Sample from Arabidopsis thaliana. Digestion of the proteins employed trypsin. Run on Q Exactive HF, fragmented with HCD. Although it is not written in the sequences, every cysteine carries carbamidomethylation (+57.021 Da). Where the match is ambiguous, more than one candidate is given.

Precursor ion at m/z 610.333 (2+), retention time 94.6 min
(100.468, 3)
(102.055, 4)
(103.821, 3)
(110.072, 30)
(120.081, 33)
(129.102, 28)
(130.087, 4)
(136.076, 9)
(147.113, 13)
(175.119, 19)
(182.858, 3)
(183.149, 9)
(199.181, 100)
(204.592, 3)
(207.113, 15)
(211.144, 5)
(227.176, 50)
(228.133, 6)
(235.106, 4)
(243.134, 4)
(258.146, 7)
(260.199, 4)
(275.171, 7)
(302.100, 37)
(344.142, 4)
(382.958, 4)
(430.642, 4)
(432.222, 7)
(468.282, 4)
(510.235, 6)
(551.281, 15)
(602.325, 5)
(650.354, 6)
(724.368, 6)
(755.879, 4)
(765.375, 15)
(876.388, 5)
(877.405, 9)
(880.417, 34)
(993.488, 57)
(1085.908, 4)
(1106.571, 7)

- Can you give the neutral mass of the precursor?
  It is 1218.651 Da, since (m/z − 1.00728) × 2 gives that value.

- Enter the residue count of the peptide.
  Number of residues: 10.

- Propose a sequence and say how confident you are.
  LLLDDVFEQK
Reliability: confident

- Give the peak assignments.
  [(102.055, "imm E"), (120.081, "imm F"), (129.102, "y1-H2O"), (130.087, "y1-NH3"), (147.113, "y1"), (199.181, "a2"), (227.176, "b2"), (258.146, "y2-NH3"), (275.171, "y2"), (344.142, "int. LDD"), (551.281, "y4"), (650.354, "y5"), (765.375, "y6"), (993.488, "y8"), (1106.571, "y9")]